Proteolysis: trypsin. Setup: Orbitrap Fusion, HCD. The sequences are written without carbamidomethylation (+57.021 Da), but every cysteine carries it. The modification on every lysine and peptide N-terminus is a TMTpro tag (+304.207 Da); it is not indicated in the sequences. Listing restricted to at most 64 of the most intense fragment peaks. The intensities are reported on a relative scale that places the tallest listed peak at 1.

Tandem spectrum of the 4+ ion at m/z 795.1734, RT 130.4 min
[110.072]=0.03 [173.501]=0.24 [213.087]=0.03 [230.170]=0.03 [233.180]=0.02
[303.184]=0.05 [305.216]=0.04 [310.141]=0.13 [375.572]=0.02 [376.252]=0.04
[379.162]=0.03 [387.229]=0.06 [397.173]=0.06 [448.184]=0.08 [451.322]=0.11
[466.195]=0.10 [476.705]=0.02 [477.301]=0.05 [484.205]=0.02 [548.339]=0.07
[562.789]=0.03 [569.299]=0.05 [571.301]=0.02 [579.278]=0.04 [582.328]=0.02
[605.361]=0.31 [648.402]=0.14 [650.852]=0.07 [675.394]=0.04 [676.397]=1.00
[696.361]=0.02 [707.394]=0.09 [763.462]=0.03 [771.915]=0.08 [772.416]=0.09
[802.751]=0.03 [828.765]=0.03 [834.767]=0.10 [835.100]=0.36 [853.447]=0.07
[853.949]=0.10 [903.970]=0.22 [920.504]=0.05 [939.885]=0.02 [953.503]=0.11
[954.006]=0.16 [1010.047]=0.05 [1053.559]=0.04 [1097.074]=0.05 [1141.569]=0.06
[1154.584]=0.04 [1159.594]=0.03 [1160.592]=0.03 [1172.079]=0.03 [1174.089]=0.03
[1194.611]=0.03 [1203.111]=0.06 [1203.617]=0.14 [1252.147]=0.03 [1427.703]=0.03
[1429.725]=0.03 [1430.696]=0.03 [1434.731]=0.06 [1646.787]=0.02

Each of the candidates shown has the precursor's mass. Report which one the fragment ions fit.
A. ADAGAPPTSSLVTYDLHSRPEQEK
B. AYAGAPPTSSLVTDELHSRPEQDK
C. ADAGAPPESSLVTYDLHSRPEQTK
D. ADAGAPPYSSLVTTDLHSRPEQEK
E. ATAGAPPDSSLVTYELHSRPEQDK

Selected: E, ATAGAPPDSSLVTYELHSRPEQDK. b and y ions matched to peaks: 11 for A, 8 for B, 2 for C, 3 for D and 22 for E.

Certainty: 99%
Marked peaks:
110.072 → Imm-H
213.087 → internal PD
305.216 → cleaved tag
310.141 → internal PPD
376.252 → b1
397.173 → internal PPDS
451.322 → y1
477.301 → b2
484.205 → internal PPDSS
548.339 → b3
569.299 → y11^3+
605.361 → b4
648.402 → a5
650.852 → y8^2+
676.397 → b5
707.394 → y9^2+
771.915 → y10^2+
772.416 → y10^2+ isotope
828.765 → b21^3+
834.767 → y19^3+
853.447 → y11^2+
853.949 → y11^2+ isotope
903.970 → y12^2+
920.504 → y5
953.503 → y13^2+
954.006 → y13^2+ isotope
1010.047 → y14^2+
1053.559 → y15^2+
1097.074 → y16^2+
1154.584 → y17^2+
1159.594 → b10
1160.592 → b10 isotope
1194.611 → y18-NH3^2+
1203.111 → y18^2+
1203.617 → y18^2+ isotope